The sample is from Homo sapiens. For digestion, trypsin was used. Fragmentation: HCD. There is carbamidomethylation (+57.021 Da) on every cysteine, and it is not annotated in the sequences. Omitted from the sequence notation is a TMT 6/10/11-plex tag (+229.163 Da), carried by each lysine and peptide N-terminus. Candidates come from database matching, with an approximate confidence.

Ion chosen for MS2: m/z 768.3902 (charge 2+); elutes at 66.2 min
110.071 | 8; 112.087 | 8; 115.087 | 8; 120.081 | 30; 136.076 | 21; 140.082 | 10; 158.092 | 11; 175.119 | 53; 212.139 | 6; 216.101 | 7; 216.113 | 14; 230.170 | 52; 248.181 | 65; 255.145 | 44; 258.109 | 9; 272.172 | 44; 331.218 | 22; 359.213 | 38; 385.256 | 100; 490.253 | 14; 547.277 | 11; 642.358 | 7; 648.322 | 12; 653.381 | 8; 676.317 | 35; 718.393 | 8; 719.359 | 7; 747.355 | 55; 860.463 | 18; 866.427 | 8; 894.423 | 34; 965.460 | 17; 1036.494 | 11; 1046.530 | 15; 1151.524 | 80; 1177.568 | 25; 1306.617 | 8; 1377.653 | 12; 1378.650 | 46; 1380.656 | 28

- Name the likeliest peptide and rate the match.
  EMGEAFAADIPR
Probability correct: 0.99
Could also be: none

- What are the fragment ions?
  175.119 y1; 272.172 y2; 385.256 y3; 642.358 y6; 860.463 y8; 1046.530 y10; 1177.568 y11; 359.213 b1; 490.253 b2; 547.277 b3; 676.317 b4; 747.355 b5; 894.423 b6; 965.460 b7; 1036.494 b8; 1151.524 b9; 158.092 y1-NH3; 255.145 y2-NH3; 331.218 a1; 648.322 a4; 719.359 a5; 866.427 a6; 258.109 internal GEA; 112.087 imm(R-NH3); 120.081 imm(F); 230.170 whole tag

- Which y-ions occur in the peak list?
  y1, y2, y3, y6, y8, y10 and y11.

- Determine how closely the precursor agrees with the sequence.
  Since the calculated m/z is 768.3899, the error works out to +0.4 ppm.

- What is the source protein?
  AP-2 complex subunit alpha-1 (AP2A1, O95782), residues 142 to 153.

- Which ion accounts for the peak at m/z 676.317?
  m/z: 676.317 | Ion: b4 | Description: the first 4 residues (EMGE), charge 1+